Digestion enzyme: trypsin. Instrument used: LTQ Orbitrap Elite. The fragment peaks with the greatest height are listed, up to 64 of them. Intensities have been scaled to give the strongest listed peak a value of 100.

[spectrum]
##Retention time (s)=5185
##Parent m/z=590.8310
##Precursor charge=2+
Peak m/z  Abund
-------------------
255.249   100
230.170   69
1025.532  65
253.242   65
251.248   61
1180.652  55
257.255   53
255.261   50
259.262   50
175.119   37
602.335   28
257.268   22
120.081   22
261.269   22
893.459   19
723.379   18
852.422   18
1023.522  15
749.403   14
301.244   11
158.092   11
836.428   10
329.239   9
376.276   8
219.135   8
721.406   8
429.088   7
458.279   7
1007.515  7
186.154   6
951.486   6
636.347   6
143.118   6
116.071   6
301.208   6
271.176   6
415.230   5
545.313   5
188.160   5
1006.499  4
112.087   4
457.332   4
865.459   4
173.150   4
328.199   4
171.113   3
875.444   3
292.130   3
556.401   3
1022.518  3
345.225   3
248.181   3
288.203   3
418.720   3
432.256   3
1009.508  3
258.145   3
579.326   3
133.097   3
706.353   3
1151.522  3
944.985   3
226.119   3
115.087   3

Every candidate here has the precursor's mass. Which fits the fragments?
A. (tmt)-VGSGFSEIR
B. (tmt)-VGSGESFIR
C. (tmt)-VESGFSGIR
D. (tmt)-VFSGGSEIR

(tmt)-VESGFSGIR, listed as C. Totals of matched b and y ions: 5 for A, 5 for B, 15 for C and 5 for D.

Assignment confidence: 99%
Ion assignments: 175.119: y1 +R; 288.203: y2 +I; 345.225: y3 +G; 432.256: y4 +S; 579.326: y5 +F; 636.347: y6 +G; 723.379: y7 +S; 852.422: y8 +E; 329.239: b1 +(tmt)-V; 458.279: b2 +E; 545.313: b3 +S; 602.335: b4 +G; 749.403: b5 +F; 836.428: b6 +S; 893.459: b7 +G; 158.092: y1-NH3; 271.176: y2-NH3; 328.199: y3-NH3; 415.230: y4-NH3; 706.353: y7-NH3; 875.444: b7-H2O; 301.244: a1; 721.406: a5; 865.459: a7; 1180.652: p; 258.145: int. SGI; 292.130: int. SGF; 112.087: immonium R-NH3; 120.081: immonium F; 230.170: tag ion